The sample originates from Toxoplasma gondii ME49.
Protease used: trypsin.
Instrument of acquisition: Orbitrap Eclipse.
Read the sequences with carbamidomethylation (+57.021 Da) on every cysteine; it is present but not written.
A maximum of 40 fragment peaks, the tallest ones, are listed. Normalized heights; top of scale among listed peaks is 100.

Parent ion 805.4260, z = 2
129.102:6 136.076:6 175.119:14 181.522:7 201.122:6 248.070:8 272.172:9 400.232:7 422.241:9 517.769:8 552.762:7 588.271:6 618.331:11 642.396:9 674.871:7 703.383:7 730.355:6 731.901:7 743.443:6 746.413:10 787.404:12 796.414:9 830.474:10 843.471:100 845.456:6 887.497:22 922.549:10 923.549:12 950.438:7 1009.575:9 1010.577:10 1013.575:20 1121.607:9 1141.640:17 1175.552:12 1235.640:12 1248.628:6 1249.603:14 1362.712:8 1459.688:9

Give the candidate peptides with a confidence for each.
* FGGLGGPHGSTPGISIR, 99%

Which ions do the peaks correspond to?
- 175.119: y1
- 642.396: y6
- 743.443: y7
- 830.474: y8
- 887.497: y9
- 1121.607: y11
- 618.331: y13++
- 674.871: y14++
- 703.383: y15++
- 731.901: y16++
- 552.762: b13-H2O++
- 796.414: precursor-H2O++

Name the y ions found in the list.
y1, y6, y7, y8, y9, y11, y13, y14, y15 and y16.